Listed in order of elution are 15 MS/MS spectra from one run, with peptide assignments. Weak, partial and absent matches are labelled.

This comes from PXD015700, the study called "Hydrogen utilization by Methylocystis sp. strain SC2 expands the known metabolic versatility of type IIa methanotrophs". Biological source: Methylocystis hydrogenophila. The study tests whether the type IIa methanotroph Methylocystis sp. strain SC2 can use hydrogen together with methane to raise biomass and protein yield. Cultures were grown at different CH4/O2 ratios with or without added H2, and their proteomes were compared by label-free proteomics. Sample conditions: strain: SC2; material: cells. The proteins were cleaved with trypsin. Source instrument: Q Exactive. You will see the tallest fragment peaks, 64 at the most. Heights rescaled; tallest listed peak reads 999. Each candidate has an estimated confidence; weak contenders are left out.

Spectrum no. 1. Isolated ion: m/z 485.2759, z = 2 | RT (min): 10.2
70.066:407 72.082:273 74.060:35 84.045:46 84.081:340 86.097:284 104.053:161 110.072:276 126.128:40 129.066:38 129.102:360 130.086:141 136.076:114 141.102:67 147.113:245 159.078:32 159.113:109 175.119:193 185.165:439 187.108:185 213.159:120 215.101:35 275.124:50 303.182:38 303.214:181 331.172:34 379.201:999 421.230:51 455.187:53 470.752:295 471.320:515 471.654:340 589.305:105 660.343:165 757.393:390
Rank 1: VIPAGNDKR (medium, 80%)
Fragment assignments: 379.201 = y7(2+), 185.165 = a2, 70.066 = immonium P, 757.393 = y7, 84.081 = immonium K-NH3, 86.097 = immonium L/I, 72.082 = immonium V, 175.119 = y1, 303.214 = y2, 660.343 = y6, 213.159 = b2, 589.305 = y5, 455.187 = internal PAGND, 129.066 = internal AG

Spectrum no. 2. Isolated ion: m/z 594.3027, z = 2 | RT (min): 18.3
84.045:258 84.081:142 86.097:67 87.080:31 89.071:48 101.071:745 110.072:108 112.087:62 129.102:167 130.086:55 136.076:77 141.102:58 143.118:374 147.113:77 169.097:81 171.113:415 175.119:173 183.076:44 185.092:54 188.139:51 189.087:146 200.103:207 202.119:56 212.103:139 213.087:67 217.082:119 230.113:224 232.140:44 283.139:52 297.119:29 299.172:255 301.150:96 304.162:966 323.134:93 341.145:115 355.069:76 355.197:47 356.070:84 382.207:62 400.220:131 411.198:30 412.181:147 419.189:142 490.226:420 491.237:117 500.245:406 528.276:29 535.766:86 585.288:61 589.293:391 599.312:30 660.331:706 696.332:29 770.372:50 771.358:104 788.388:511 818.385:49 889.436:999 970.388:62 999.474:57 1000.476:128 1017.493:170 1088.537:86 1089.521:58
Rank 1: not identified

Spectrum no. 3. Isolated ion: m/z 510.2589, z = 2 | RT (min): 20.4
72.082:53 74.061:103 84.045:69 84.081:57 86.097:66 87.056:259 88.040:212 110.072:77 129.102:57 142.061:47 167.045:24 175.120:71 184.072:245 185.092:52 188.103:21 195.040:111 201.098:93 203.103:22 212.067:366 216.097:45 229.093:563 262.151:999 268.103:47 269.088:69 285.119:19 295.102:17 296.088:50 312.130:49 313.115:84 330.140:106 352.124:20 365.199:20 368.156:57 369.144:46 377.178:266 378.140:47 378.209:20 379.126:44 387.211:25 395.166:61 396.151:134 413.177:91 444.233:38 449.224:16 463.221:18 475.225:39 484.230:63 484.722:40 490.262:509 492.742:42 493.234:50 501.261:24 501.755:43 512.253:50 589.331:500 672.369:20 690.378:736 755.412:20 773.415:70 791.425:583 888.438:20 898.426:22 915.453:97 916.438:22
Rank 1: none found

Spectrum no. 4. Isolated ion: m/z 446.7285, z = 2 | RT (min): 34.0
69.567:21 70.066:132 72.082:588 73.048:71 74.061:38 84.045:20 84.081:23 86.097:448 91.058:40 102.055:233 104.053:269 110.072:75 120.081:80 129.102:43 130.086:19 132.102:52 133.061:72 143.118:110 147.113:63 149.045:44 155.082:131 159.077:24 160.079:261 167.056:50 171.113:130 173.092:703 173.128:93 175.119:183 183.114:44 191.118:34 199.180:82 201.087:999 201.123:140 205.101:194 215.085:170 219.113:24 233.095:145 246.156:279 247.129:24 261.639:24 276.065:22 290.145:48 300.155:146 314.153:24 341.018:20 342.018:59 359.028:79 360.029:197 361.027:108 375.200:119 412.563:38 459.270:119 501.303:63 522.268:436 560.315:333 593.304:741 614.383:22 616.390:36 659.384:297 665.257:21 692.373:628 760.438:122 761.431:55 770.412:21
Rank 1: AEVAFEAR (fairly high, 95%)
Mods: none; Mass error: -2.9 ppm; Intensity explained: 55%
Fragment assignments: 201.087 = b2, 593.304 = y5, 173.092 = a2, 692.373 = y6, 72.082 = immonium V, 522.268 = y4, 246.156 = y2, 102.055 = immonium E, 175.119 = y1, 300.155 = b3, 171.113 = internal VA, 375.200 = y3, 143.118 = internal VA-CO, 120.081 = immonium F, 191.118 = internal AF-CO, 261.639 = y4(2+), 219.113 = internal AF, 84.045 = immonium E-H2O

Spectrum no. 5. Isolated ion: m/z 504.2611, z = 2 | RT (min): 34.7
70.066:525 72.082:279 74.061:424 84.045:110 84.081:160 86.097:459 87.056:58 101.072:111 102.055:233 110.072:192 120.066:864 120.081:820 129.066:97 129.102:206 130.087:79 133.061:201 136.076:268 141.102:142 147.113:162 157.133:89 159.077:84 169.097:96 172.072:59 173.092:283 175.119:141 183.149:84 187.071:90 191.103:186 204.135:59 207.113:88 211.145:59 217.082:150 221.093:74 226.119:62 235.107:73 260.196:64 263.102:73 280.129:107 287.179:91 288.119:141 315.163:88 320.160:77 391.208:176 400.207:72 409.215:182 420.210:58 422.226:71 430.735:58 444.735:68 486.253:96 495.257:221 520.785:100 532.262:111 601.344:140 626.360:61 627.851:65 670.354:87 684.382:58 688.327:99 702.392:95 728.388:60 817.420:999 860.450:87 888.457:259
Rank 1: no reliable match

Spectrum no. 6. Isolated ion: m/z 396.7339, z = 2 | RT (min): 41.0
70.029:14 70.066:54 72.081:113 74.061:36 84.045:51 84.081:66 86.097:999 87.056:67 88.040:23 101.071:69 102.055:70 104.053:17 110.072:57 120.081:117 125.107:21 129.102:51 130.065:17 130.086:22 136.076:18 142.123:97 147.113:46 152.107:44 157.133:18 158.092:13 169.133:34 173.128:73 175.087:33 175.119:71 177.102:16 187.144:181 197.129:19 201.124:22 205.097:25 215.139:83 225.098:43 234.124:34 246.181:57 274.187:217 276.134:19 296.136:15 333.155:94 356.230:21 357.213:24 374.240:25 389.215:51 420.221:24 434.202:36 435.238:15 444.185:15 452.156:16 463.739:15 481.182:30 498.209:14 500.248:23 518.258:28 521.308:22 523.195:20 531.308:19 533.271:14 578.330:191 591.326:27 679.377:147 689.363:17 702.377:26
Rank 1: no reliable match

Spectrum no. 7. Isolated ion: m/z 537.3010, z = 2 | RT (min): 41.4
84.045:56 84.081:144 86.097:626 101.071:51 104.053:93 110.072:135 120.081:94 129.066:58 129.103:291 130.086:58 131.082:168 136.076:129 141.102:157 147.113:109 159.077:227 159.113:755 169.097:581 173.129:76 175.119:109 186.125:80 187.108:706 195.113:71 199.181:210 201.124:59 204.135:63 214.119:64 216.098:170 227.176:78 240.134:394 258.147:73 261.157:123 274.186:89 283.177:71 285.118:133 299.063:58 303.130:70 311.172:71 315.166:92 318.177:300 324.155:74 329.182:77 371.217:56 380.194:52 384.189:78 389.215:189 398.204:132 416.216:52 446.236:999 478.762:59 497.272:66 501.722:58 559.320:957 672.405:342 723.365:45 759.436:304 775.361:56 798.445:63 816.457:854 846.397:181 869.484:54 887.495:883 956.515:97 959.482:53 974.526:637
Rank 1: unassigned

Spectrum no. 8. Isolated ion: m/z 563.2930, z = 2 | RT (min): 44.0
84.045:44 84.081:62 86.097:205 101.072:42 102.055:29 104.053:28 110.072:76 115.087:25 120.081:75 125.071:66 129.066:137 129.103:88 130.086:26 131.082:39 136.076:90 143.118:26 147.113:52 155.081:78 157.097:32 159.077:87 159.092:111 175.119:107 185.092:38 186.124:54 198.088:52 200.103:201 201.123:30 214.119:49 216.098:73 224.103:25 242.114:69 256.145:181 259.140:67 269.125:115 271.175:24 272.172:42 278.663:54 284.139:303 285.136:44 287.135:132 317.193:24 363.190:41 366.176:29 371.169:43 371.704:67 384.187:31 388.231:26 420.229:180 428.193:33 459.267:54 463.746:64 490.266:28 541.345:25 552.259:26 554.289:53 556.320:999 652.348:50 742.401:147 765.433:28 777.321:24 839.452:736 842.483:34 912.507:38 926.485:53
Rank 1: unknown

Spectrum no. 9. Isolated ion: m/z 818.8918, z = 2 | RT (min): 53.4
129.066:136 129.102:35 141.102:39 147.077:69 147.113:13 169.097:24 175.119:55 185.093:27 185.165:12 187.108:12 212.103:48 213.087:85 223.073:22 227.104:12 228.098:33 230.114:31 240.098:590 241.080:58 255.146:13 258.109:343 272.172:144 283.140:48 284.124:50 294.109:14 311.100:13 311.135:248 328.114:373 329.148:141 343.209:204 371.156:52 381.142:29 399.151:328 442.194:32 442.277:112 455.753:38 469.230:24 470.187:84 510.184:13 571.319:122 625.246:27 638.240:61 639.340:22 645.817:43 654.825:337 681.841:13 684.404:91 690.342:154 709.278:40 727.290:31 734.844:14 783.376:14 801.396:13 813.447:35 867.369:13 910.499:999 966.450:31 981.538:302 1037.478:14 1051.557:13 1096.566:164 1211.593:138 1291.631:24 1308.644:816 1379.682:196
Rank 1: not identified

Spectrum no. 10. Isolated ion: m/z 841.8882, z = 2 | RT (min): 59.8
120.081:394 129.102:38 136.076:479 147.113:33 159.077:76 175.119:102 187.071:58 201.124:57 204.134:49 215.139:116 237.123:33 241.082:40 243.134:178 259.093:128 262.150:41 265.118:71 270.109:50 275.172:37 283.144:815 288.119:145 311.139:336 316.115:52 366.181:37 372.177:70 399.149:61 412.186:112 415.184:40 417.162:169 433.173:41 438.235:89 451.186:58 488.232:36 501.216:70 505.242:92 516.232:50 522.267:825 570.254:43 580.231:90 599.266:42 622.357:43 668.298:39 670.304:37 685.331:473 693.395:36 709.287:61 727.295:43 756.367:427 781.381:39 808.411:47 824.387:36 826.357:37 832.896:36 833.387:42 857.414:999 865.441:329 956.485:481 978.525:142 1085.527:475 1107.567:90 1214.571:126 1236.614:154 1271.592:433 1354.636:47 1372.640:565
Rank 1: no peptide assigned

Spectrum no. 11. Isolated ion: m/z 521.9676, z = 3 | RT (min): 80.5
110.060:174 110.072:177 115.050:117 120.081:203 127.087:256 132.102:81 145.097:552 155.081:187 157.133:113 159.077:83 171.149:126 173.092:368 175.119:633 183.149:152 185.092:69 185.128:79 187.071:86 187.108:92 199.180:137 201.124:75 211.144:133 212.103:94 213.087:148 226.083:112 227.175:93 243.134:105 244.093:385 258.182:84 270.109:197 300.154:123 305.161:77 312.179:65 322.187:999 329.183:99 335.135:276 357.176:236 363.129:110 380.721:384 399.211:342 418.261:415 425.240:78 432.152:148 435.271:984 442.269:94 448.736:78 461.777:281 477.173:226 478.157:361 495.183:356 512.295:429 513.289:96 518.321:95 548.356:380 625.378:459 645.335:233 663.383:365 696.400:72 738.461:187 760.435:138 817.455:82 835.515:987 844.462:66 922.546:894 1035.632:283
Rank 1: none found

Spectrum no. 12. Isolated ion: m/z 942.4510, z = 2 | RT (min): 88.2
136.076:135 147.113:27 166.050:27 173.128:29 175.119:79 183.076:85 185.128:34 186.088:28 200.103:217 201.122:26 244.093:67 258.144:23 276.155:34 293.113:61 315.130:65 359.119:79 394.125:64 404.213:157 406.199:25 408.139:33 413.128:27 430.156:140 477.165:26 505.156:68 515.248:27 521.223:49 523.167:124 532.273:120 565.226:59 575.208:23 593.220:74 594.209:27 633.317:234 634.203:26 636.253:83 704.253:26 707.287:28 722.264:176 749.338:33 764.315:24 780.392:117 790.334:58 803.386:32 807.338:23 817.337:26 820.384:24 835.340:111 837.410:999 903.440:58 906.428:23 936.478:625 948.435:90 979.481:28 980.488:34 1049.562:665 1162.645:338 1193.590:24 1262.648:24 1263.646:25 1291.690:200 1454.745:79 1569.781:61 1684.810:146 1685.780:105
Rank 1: not identified

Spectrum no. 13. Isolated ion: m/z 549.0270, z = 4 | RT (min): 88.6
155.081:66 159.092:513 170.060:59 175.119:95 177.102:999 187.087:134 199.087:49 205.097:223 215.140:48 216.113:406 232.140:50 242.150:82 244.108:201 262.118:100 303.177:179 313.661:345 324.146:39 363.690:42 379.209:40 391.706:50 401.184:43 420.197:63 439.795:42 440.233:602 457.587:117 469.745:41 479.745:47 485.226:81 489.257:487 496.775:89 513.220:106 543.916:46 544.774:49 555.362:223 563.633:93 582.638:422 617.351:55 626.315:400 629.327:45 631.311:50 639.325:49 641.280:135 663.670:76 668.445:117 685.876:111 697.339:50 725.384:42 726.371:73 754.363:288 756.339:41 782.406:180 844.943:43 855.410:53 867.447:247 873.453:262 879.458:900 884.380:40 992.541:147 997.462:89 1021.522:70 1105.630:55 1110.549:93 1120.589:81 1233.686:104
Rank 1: unknown

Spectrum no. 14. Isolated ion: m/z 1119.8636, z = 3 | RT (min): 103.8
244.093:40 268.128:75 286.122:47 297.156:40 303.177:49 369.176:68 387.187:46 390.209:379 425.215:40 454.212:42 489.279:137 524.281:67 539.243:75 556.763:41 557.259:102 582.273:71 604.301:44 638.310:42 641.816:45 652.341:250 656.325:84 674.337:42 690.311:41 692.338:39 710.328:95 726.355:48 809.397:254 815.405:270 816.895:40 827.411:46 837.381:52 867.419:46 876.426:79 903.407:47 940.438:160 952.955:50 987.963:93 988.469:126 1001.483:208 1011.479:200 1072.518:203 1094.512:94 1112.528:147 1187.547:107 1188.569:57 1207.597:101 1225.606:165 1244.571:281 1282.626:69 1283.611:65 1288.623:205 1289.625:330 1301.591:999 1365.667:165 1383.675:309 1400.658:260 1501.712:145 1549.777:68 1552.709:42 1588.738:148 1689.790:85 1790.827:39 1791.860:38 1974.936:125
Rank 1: unassigned

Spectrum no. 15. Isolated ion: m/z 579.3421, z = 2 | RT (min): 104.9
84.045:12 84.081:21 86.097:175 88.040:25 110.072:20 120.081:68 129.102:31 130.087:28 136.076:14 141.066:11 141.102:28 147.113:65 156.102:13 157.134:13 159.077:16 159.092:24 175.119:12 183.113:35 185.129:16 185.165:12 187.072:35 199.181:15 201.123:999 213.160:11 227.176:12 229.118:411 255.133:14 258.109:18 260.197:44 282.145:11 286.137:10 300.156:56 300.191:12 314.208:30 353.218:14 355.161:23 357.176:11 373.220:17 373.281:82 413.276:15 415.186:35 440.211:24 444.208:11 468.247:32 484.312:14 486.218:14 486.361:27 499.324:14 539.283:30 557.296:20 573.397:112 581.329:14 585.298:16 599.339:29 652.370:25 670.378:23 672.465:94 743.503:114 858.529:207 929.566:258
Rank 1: LSELNDLLLK (fairly high, 85%)
Mods: none; Mass error: -0.6 ppm; Intensity explained: 57%
Fragment assignments: 201.123 = b2, 229.118 = internal DL, 86.097 = immonium L/I, 373.281 = y3, 147.113 = y1, 260.197 = y2, 183.113 = b2-H2O, 129.102 = y1-H2O, 539.283 = b5-H2O, 130.087 = y1-NH3, 486.361 = y4, 88.040 = immonium D, 84.081 = immonium K-NH3, 557.296 = b5, 199.181 = internal LL-CO, 84.045 = immonium E-H2O, 227.176 = internal LL, 357.176 = internal ELN, 444.208 = internal SELN